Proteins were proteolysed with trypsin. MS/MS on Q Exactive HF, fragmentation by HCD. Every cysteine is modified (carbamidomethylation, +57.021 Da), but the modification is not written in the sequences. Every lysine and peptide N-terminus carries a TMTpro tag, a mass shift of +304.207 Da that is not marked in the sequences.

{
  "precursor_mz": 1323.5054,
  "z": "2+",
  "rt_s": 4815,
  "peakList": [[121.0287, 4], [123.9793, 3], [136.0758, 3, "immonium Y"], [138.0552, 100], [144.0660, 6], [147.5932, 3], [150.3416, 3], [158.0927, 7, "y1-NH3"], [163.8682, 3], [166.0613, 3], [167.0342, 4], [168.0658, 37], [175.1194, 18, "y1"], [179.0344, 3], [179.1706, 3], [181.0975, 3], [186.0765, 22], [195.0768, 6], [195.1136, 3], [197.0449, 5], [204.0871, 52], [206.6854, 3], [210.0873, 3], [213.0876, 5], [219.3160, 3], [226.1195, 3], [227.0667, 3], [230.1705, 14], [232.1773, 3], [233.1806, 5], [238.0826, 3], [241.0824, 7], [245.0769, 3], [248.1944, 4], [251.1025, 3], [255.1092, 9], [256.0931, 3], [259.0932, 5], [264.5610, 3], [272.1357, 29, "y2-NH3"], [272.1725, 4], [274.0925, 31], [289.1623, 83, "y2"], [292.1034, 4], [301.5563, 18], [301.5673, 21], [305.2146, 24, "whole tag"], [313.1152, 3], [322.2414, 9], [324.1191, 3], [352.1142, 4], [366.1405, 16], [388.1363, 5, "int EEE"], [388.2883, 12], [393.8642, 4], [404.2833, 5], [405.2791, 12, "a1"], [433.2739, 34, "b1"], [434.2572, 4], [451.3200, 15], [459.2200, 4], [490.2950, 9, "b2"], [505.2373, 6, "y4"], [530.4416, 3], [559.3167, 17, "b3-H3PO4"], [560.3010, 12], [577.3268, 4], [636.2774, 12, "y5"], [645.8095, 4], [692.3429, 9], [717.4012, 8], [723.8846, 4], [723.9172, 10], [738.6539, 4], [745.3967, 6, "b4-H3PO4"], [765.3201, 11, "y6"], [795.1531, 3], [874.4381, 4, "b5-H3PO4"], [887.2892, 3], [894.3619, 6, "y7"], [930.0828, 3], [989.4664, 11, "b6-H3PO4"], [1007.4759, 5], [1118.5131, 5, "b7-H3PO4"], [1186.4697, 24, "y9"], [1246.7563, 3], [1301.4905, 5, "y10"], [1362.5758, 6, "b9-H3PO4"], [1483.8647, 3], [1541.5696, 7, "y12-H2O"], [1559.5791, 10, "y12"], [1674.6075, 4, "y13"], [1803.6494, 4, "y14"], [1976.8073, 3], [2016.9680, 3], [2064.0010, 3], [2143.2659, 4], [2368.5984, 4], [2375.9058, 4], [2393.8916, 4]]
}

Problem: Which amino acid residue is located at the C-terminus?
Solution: Arginine (R).

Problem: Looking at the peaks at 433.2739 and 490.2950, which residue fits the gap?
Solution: Gap of 57.0211 observed, consistent with residue mass 57.0215 for glycine (G).

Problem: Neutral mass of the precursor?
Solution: The neutral mass is 2644.996 Da, from (m/z − 1.00728) × 2.

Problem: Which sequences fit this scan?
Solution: QGS(+79.97)WEDEEDYEEEMTDNR (prob. 0.90)

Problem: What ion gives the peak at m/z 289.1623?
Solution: You are looking at y2 at m/z 289.1623, which corresponds to the last 2 residues (NR), charge 1+.